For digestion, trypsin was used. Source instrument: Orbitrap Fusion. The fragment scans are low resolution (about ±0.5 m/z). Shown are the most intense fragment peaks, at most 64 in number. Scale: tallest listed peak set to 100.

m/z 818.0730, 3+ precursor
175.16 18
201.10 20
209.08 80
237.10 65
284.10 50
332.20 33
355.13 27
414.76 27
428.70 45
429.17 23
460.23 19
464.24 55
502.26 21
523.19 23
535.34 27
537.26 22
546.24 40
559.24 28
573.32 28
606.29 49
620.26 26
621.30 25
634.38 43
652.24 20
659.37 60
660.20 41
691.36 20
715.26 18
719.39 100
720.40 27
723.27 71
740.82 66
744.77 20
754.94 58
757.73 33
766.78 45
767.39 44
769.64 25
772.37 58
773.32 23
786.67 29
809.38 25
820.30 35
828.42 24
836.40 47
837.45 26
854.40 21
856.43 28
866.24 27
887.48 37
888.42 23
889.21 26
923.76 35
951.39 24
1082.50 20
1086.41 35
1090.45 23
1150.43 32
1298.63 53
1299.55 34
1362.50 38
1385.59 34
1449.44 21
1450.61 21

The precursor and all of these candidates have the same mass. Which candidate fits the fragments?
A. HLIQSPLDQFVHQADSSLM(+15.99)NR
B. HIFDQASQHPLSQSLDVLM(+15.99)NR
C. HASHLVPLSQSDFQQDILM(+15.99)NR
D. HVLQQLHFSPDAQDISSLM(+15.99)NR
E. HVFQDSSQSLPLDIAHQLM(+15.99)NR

D.

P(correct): 0.99
Fragment ions: {"y1": 175.16, "y6": 723.27, "y7": 836.40, "y8": 951.39, "y10": 1150.43, "y12": 1362.50, "y16^2": 923.76, "y20^3": 772.37, "b2": 237.10, "b5": 606.29, "b6": 719.39, "b7": 856.43, "b7^2": 428.70, "b8^2": 502.26, "b9": 1090.45, "b9^2": 546.24, "b11^2": 652.24, "b14^2": 809.38, "b19^2": 1082.50, "b3-H2O": 332.20, "b4-H2O": 460.23, "a2": 209.08, "a6": 691.36, "a7": 828.42, "b6 M+1": 720.40, "y7 M+1": 837.45}